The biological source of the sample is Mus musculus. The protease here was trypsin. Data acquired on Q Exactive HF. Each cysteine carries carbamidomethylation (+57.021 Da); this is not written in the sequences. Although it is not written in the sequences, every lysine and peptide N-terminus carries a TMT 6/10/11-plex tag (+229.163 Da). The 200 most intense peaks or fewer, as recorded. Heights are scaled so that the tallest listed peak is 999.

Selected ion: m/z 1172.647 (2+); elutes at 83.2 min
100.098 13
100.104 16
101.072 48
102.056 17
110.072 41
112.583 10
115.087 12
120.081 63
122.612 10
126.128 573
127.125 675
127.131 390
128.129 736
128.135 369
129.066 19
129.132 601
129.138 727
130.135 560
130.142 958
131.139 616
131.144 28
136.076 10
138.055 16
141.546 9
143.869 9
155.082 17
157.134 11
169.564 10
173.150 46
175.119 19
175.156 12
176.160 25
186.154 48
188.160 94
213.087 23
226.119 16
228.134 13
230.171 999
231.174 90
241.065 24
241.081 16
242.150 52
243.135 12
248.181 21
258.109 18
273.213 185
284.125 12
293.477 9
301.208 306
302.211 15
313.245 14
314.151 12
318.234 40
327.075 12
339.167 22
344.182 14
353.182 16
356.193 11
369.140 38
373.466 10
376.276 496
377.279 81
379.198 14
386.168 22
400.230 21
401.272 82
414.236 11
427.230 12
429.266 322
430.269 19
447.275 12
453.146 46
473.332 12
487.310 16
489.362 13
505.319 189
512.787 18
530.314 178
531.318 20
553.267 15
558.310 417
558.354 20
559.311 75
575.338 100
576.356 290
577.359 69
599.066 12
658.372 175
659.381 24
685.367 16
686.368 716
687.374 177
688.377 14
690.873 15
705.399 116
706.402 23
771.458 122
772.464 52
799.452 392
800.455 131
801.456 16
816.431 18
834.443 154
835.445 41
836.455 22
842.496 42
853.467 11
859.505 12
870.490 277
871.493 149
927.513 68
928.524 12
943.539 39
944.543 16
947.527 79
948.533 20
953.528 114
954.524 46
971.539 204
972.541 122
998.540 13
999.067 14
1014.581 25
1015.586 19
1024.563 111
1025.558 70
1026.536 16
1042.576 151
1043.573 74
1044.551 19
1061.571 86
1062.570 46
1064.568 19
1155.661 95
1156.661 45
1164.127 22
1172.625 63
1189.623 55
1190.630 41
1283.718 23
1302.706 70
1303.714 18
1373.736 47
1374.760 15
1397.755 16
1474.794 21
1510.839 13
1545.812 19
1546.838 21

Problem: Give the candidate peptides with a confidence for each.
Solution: AQEQLATALQNLEEAEK 0.99

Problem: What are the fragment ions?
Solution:
230.17  whole tag
130.14  reporter ion
128.13  reporter ion
129.14  reporter ion
686.37  b4
127.13  reporter ion
131.14  reporter ion
129.13  reporter ion
126.13  reporter ion
130.14  reporter ion
376.28  y1
558.31  b3
799.45  b5
127.13  reporter ion
128.14  reporter ion
429.27  b2
301.21  b1
576.36  y3
870.49  b6
971.54  b7
505.32  y2
273.21  a1
530.31  a3
687.37  b4 isotope
658.37  a4
834.44  y5
1042.58  b8
871.49  b6 isotope
800.46  b5 isotope
771.46  a5
972.54  b7 isotope
705.40  y4
953.53  b7-H2O
1024.56  b8-H2O
1155.66  b9
231.17  whole tag isotope
1061.57  y7
401.27  a2
377.28  y1 isotope
947.53  y6
559.31  b3 isotope
1043.57  b8 isotope
1302.71  y9
1025.56  b8-H2O isotope
577.36  y3 isotope
1189.62  y8
242.15  int(QL)
772.46  a5 isotope
101.07  imm. Q
954.52  b7-H2O isotope
1062.57  y7 isotope
1156.66  b9 isotope
842.50  a6
835.45  y5 isotope
1190.63  y8 isotope
943.54  a7
131.14  reporter ion
1014.58  a8
659.38  a4 isotope
706.40  y4 isotope
1283.72  b10
386.17  int(QEQ)
1164.13  prec-NH3²⁺
836.46  y5 2nd isotope
1474.79  y11
948.53  y6 isotope
531.32  a3 isotope
1044.55  y7-NH3
430.27  b2 isotope
1015.59  a8 isotope
1303.71  y9 isotope
816.43  y5-H2O
258.11  int(QE)
102.06  imm. E
801.46  b5 2nd isotope
1397.76  b11
487.31  y2-H2O
944.54  a7 isotope
302.21  b1 isotope
688.38  b4 2nd isotope
1510.84  b12
228.13  int(NL)
427.23  int(ALQN)
243.14  int(LE)
356.19  int(LQN)
853.47  b6-NH3
414.24  int(QLAT)